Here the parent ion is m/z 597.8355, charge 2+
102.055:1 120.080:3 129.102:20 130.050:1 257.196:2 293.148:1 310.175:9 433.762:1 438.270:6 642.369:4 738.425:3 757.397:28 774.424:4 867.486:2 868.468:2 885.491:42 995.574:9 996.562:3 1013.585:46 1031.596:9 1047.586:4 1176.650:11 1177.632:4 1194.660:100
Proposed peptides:
* FPRLQDKKY (prob. 99%)
Calculated mass: 1193.6557 Da
Precursor error: +0.6 ppm
Explained intensity: 83%
Order not fixed by the main ion series: P2-Q5
Fragment assignments:
m/z 1194.660: parent
m/z 1013.585: b8
m/z 885.491: b7
m/z 757.397: b6
m/z 310.175: y2
m/z 995.574: b8-H2O
m/z 438.270: y3
m/z 642.369: b5
m/z 1047.586: y8
m/z 996.562: b8-NH3
m/z 738.425: internal-PRLQDK
m/z 120.080: imm(F)
m/z 867.486: b7-H2O
m/z 257.196: internal-KK
m/z 868.468: b7-NH3
m/z 293.148: y2-NH3

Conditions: Recorded for this sample: organism: Homo sapiens infected with Mycobacterium bovis BCG; strain: THP-1; material: macrophage-like cells (PMA-differentiated); treatment: infection with BCG-GFP; extract: HLA class I-bound peptides (W6/32 immunoprecipitation); fraction: pooled odd HPLC fractions. The peptides were not produced by a protease digestion step. Measured on Orbitrap Fusion Lumos.